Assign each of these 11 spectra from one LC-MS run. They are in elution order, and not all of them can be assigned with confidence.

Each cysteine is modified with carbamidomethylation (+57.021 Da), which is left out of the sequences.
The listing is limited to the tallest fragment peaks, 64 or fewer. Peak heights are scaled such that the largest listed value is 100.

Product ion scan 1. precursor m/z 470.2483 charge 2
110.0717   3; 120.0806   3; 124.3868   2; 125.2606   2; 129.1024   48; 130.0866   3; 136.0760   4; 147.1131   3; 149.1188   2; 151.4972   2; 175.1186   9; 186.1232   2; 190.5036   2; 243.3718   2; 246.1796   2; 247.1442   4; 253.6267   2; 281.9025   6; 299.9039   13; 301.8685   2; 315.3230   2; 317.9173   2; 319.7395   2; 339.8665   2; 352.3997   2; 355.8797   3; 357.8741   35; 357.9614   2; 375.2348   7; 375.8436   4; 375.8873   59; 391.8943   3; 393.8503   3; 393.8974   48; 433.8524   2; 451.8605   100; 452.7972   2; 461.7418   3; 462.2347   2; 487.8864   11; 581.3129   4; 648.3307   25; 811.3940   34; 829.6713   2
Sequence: KYGTDLSR
Est. probability: 0.75
Assigned peaks: 136.0760 [Imm-Y], 175.1186 [y1], 375.2348 [y3], 461.7418 [precursor-NH3(2+)], 648.3307 [y6], 811.3940 [y7]

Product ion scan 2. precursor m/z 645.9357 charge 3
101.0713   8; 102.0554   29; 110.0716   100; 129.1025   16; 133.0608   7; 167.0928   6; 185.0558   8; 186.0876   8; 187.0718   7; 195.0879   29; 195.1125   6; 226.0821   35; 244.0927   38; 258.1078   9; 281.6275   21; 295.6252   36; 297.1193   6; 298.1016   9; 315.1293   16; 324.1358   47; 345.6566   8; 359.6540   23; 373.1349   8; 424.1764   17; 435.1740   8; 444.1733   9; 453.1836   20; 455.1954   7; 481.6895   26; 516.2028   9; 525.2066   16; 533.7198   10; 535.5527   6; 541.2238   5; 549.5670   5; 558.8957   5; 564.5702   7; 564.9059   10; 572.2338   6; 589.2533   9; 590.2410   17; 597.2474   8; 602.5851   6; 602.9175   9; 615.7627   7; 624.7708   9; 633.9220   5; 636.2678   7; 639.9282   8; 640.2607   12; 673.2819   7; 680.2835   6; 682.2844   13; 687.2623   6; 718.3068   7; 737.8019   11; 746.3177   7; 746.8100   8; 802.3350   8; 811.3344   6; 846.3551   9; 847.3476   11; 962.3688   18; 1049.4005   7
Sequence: unknown

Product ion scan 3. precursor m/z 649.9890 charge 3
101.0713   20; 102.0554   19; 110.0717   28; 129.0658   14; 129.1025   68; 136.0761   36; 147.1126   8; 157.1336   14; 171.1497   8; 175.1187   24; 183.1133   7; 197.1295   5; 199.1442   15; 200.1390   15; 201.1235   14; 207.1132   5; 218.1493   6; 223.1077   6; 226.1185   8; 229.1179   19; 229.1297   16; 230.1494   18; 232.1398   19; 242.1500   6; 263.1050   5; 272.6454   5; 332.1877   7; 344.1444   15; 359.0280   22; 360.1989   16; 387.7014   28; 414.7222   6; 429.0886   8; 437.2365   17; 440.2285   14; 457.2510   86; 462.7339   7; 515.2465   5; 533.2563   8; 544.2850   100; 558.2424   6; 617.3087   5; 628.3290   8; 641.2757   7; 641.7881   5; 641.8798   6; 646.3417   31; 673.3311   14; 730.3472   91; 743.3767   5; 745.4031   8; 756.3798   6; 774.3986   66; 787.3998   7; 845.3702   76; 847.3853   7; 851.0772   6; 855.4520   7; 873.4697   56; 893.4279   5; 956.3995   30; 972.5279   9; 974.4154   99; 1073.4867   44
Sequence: unknown

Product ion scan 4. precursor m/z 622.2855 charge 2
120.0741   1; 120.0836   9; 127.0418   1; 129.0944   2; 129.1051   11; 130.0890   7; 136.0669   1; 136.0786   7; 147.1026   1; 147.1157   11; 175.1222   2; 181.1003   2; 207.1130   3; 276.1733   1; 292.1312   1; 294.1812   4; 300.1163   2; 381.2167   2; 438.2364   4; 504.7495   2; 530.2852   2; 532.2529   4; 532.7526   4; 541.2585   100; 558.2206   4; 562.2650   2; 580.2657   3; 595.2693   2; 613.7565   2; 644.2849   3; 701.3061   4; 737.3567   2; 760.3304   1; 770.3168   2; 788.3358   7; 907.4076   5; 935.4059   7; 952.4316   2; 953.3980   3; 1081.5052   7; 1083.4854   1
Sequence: not identified

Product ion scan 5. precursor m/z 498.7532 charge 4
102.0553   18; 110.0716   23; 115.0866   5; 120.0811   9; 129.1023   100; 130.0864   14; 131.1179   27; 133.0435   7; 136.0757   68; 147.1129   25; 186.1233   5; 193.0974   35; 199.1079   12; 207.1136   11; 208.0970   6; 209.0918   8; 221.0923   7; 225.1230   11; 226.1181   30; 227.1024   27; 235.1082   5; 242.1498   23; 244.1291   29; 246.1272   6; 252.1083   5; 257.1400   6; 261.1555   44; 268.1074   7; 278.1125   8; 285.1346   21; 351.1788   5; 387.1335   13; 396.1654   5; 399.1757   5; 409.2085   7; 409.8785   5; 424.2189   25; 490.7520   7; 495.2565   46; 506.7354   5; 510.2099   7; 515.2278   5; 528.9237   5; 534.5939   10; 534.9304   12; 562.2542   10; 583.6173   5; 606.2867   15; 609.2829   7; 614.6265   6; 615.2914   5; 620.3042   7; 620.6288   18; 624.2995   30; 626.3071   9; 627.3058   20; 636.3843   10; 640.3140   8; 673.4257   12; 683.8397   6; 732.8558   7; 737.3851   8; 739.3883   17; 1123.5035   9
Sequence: no peptide assigned

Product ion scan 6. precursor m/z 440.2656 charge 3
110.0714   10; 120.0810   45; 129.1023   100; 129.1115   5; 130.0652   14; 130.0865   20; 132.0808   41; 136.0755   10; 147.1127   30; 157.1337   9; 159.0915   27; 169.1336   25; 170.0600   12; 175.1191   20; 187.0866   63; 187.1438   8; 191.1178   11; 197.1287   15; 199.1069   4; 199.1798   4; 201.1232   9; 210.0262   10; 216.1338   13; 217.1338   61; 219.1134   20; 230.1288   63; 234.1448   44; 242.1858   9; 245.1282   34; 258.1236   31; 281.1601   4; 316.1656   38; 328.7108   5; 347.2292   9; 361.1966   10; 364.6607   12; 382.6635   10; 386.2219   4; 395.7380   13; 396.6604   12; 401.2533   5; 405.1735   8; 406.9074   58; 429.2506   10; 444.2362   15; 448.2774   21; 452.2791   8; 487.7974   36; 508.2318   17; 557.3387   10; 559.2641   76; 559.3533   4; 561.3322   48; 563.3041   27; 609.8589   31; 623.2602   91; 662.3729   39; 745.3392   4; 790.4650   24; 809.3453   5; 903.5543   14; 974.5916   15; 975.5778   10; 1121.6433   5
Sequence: unassigned

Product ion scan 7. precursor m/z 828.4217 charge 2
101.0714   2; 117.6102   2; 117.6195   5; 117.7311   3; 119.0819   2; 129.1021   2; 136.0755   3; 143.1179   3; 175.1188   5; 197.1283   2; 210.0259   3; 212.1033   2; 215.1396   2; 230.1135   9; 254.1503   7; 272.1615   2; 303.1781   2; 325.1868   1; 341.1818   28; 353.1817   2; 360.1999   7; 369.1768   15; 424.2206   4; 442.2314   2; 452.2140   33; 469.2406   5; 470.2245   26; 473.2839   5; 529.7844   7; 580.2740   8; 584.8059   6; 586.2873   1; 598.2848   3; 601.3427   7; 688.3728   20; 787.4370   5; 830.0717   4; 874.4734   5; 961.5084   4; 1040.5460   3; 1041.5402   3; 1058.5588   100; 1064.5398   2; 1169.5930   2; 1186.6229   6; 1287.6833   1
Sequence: no confident match

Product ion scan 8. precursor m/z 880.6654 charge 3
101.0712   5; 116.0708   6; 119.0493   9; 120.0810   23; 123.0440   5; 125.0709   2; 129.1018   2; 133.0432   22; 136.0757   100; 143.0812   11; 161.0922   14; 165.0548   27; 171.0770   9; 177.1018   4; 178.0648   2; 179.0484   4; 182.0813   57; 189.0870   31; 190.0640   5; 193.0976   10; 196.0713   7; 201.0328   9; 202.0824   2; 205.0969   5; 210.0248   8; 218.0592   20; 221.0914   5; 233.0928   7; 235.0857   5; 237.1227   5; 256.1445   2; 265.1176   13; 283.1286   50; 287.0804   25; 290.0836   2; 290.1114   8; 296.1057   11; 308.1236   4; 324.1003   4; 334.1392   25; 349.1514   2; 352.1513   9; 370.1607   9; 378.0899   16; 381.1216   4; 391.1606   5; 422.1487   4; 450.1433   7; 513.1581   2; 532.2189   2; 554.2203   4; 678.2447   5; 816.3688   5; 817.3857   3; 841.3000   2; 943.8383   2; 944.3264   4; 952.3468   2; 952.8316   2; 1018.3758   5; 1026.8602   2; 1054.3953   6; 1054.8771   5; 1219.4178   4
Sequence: GCCYGGSCCRPWGSNSGFGYSTY
Est. probability: 0.90
Assigned peaks: 120.0810 [Imm-F], 133.0432 [Imm-C(cam)], 136.0757 [Imm-Y], 161.0922 [int(ST-CO)], 171.0770 [int(ST-H2O)], 177.1018 [int(GF-CO)], 182.0813 [y1], 189.0870 [int(ST)], 190.0640 [a2], 193.0976 [int(YG-CO)], 202.0824 [int(SN)], 205.0969 [int(GF)], 218.0592 [b2], 221.0914 [int(YG)], 265.1176 [y2-H2O], 283.1286 [y2], 290.1114 [int(GYS-H2O)], 296.1057 [int(CY-CO)], 308.1236 [int(GYS)], 324.1003 [int(CY)], 349.1514 [int(SGFG)], 352.1513 [y3-H2O], 370.1607 [y3], 378.0899 [b3], 381.1216 [int(CYG)], 952.3468 [b17(2+)]

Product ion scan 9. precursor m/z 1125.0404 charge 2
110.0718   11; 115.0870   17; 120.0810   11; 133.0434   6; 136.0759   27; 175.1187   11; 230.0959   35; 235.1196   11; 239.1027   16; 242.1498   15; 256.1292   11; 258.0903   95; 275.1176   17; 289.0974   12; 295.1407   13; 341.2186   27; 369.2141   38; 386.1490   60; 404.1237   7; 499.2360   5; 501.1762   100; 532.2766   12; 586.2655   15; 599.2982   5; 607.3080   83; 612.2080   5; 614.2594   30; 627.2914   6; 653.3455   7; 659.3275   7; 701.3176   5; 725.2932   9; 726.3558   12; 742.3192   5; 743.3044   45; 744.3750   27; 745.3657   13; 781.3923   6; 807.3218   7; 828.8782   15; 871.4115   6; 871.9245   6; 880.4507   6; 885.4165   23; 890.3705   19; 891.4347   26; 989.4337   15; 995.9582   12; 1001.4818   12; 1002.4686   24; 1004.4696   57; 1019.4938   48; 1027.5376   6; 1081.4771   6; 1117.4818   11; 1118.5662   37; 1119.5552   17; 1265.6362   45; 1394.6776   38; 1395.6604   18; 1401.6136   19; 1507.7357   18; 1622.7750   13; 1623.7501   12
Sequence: unidentified

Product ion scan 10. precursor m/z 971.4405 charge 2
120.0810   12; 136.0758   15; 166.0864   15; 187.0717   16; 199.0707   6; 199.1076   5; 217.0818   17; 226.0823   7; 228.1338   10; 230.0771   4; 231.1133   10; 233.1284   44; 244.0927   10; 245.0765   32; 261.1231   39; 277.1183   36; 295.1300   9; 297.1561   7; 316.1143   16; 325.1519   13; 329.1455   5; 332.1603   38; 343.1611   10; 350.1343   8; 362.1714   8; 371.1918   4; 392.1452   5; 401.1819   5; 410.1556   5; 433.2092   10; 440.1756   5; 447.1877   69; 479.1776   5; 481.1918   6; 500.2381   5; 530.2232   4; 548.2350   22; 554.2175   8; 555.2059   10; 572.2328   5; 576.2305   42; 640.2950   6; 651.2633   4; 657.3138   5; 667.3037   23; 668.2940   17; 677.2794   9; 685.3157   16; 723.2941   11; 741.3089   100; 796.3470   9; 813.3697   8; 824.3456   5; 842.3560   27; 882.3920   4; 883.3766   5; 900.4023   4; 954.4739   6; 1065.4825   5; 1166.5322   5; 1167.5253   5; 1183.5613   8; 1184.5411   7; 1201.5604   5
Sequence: no reliable match

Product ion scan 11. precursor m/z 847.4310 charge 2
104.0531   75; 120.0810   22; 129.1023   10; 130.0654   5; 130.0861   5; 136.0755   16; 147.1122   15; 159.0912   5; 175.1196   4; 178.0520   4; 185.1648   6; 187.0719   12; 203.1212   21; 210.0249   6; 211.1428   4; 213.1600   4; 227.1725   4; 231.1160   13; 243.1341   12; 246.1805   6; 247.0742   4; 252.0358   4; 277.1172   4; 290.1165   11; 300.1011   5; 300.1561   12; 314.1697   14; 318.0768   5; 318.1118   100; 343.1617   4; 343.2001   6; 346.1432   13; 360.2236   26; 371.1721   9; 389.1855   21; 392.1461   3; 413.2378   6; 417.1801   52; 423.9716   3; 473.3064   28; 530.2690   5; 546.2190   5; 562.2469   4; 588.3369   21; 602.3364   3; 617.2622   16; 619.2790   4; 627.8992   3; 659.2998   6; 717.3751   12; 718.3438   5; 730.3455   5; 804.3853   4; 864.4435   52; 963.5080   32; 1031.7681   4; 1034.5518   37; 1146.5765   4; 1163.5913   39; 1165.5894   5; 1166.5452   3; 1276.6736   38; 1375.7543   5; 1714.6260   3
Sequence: no reliable match

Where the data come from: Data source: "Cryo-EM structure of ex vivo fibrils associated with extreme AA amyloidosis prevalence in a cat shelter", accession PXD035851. Sample organism: Felis catus. AA amyloid fibrils were extracted post-mortem from the kidney of a domestic short hair cat that died of renal failure in a shelter with high AA amyloidosis prevalence. The fibril extract was analysed by cryo-EM for structure and by LC-MS/MS to identify the fibril protein (serum amyloid A). There is a single proteomics run and no comparison groups. Experimental condition: strain: domestic short hair; material: kidney; health: AA amyloidosis with renal failure; setting: animal shelter. The proteins underwent trypsin digestion. The fragmentation method was HCD, and the measurements were made on Q Exactive.